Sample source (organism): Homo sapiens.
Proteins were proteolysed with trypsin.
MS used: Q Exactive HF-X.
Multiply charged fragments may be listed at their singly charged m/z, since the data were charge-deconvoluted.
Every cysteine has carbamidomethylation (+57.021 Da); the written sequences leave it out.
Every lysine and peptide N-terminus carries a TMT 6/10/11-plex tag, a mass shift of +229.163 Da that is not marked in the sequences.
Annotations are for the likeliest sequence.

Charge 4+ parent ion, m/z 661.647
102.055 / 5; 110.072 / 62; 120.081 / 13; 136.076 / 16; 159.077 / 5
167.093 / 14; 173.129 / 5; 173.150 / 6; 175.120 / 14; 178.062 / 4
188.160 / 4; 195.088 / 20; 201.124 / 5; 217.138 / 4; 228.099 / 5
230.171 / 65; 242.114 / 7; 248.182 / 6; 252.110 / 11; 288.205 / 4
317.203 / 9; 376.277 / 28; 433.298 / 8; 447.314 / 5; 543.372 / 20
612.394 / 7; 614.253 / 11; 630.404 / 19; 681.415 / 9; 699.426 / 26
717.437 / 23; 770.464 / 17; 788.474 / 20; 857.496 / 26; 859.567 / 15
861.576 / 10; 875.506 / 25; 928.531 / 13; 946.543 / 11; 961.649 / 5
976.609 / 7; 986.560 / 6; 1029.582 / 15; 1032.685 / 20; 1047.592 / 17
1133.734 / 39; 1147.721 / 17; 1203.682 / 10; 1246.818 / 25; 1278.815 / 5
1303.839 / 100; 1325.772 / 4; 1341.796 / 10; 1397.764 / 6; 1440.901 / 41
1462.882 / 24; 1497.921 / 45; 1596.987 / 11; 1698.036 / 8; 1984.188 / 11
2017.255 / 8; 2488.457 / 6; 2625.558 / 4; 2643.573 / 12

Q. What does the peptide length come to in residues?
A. Peptide length = 20 residues.

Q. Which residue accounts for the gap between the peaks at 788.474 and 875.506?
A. Subtraction gives 87.032, which matches the residue mass of serine (S) (87.032).

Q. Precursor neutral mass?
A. Evaluating 4 × (m/z − 1.00728) gives 2642.559 Da.

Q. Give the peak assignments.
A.
m/z 376.277: y1 +K
m/z 961.649: y4 +VKE
m/z 1032.685: y5 +A
m/z 1133.734: y6 +T
m/z 1246.818: y7 +L
m/z 1303.839: y8 +G
m/z 1440.901: y9 +H
m/z 1497.921: y10 +G
m/z 1596.987: y11 +V
m/z 1698.036: y12 +T
m/z 317.203: b1 +S
m/z 543.372: b3 +LL
m/z 630.404: b4 +S
m/z 717.437: b5 +S
m/z 788.474: b6 +A
m/z 875.506: b7 +S
m/z 946.543: b8 +A
m/z 1047.592: b9 +T
m/z 1203.682: b11 +VG
m/z 1397.764: b13 +HG
m/z 612.394: b4-H2O
m/z 699.426: b5-H2O
m/z 770.464: b6-H2O
m/z 857.496: b7-H2O
m/z 928.531: b8-H2O
m/z 1029.582: b9-H2O
m/z 2643.573: p
m/z 159.077: internal SA
m/z 167.093: internal GH-CO
m/z 173.129: internal LS-CO
m/z 195.088: internal GH
m/z 201.124: internal LS
m/z 252.110: internal GHG
m/z 102.055: immonium E
m/z 110.072: immonium H
m/z 230.171: cleaved tag

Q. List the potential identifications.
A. SLLSSASATVGHGLTAVKEK
Match confidence: 99%